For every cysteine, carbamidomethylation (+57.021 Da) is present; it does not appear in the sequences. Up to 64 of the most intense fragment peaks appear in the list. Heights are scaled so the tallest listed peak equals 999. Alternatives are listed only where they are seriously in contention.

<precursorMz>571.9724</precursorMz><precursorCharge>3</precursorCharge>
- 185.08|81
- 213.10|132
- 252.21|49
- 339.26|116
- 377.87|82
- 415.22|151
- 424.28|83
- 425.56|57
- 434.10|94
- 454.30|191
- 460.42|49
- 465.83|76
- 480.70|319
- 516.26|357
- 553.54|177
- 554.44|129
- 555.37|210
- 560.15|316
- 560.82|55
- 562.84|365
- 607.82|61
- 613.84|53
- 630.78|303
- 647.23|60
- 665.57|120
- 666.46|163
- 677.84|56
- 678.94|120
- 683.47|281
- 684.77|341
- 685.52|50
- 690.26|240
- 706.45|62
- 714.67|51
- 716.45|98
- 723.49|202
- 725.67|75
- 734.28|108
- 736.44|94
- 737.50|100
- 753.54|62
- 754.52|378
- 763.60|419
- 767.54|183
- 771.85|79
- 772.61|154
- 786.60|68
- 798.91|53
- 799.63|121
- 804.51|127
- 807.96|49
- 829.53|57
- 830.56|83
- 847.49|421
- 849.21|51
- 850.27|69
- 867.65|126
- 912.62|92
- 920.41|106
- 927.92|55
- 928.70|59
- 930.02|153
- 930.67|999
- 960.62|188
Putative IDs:
  VAGNYAASLLAQTNANK(+8) (confident)
PTMs: a heavy SILAC label on K17
Formula: C67[13C]6H120N20[15N]2O25
Precursor mass error: +1.0 ppm
Share of listed intensity explained: 42%
Bonds covered: 9 of 16
Marked peaks:
252.21	y2-NH3
377.87	y7 2+
424.28	b9 2+
454.30	y4
480.70	b10 2+
516.26	b11 2+
555.37	y5
630.78	b13 2+
683.47	y6
716.45	b8-H2O
723.49	b15 2+
734.28	b8
736.44	y7-H2O
754.52	y7
763.60	y15-H2O 2+
772.61	y15 2+
807.96	y16 2+
829.53	b9-H2O
847.49	b9
867.65	y8
960.62	b10

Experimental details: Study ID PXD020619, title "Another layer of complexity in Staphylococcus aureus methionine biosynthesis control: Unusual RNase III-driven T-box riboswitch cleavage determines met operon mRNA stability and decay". This one is from Staphylococcus aureus subsp. aureus str. Newman. The protease used was trypsin. Fragmentation: CID. Low-resolution MS/MS; allow 0.5 m/z on fragment masses.